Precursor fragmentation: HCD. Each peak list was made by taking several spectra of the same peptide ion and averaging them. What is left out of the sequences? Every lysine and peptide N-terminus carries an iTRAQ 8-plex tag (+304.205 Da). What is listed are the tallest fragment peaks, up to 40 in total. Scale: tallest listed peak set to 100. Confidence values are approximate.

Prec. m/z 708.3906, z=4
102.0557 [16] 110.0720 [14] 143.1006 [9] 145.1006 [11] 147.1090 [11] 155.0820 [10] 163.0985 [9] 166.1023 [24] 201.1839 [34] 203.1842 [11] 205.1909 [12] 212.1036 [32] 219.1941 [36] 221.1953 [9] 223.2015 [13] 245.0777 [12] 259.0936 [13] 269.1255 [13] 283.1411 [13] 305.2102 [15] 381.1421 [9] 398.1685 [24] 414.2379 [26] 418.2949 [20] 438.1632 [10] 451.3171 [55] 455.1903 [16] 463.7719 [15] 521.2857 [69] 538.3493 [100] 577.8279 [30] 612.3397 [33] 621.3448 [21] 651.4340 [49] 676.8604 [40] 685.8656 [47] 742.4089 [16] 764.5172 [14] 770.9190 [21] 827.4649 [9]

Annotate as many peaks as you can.
imm E (102.0557); imm H (110.0720); internal GP (155.0820); internal PN (212.1036); internal DE (245.0777); internal GPN (269.1255); internal PNA (283.1411); whole tag (305.2102); internal PNAD (398.1685); b5++ (414.2379); b1 (418.2949); y1 (451.3171); b6++ (463.7719); b7++ (521.2857); y2 (538.3493); b8++ (577.8279); b9-H2O++ (612.3397); b9++ (621.3448); y3 (651.4340); b10-H2O++ (676.8604); b10++ (685.8656); b11++ (742.4089); y4 (764.5172); b12++ (770.9190); b5 (827.4649)

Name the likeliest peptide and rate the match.
ISHGQVDLSELGPNADELLSK, 99%